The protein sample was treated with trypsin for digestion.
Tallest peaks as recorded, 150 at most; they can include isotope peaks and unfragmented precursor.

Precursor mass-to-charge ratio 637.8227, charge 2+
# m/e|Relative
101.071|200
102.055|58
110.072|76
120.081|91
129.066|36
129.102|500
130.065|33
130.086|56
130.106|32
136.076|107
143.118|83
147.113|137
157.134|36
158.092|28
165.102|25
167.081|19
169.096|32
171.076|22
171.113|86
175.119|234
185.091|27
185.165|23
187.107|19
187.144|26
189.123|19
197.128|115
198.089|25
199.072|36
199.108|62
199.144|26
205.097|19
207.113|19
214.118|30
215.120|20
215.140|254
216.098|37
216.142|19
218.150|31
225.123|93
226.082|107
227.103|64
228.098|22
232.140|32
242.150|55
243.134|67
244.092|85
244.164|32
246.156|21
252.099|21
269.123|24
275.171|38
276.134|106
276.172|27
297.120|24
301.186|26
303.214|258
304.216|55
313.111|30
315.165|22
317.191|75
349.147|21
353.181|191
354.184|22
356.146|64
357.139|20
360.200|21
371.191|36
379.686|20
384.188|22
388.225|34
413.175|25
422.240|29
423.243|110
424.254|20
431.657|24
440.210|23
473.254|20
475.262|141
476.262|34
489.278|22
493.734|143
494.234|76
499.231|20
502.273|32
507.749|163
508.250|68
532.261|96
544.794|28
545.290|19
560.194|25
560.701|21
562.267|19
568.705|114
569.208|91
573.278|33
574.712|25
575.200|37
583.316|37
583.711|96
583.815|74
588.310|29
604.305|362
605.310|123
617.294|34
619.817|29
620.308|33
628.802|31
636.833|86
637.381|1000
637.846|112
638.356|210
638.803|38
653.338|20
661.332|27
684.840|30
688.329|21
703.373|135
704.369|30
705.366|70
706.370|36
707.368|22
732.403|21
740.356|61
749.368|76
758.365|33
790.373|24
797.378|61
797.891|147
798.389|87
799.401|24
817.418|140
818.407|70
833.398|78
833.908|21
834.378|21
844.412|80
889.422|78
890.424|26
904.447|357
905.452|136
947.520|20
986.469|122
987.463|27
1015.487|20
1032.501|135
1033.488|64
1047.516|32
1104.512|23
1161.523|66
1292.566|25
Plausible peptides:
- ELQSNVESAAAR [firm, 99%]
Molecular formula: C51H87N17O21
Calculated mass: 1273.6262 Da
Precursor error: +3.6 ppm
Intensity explained: 30%
Cleavages seen: 9 of 11
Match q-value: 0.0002
Annotation: 175.119: y1, 246.156: y2, 317.191: y3, 475.262: y5, 604.305: y6, 703.373: y7, 817.418: y8, 904.447: y9, 1032.501: y10, 243.134: b2, 371.191: b3, 158.092: y1-NH3, 1015.487: y10-NH3, 507.749: y10-H2O(2+), 225.123: b2-H2O, 353.181: b3-H2O, 440.210: b4-H2O, 102.055: a1, 215.140: a2, 214.118: internal AAA, 101.071: Q immonium, 216.142: a2 M+1, 354.184: b3-H2O M+1, 476.262: y5 M+1, 508.250: y10-H2O(2+) M+1, 605.310: y6 M+1, 905.452: y9 M+1